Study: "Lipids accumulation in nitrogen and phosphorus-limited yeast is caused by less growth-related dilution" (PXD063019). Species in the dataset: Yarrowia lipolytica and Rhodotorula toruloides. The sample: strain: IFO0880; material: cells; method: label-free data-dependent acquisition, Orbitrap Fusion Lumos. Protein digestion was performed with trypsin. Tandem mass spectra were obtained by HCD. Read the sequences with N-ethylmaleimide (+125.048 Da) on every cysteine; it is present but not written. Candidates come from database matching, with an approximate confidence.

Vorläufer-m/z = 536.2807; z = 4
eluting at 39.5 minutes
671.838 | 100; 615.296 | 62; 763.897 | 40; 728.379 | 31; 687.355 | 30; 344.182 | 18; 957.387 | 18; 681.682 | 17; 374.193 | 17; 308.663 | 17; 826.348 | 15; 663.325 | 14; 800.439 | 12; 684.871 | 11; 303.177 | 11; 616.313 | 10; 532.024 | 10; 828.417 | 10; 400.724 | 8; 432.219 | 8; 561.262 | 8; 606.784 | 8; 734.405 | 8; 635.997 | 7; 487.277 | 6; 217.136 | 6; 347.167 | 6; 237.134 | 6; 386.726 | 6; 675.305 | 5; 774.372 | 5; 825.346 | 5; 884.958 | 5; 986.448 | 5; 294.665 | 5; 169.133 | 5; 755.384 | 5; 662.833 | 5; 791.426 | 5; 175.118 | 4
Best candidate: VHHIEALLSRPDVNEEQR
Conf.: confident
Formula: C91H148N30O30; Monoisotopic mass: 2141.0978 Da; Error: -1.9 ppm; Cleavages seen: 15 of 17; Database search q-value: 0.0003
Labelled peaks: y1 at 175.118, b2 at 237.134, y2 at 303.177, b5++ at 308.663, b6++ at 344.182, b3 at 374.193, b7++ at 400.724, y3 at 432.219, b4 at 487.277, p-NH3++++ at 532.024, y4 at 561.262, y10-NH3++ at 606.784, y10++ at 615.296, b5 at 616.313, y16+++ at 635.997, y11-H2O++ at 662.833, y11-NH3++ at 663.325, y11++ at 671.838, y5 at 675.305, y17+++ at 681.682, b12++ at 684.871, b6 at 687.355, y12++ at 728.379, b13++ at 734.405, y13-NH3++ at 755.384, y13++ at 763.897, y6 at 774.372, b14++ at 791.426, b7 at 800.439, y14++ at 828.417, y15++ at 884.958, y8 at 986.448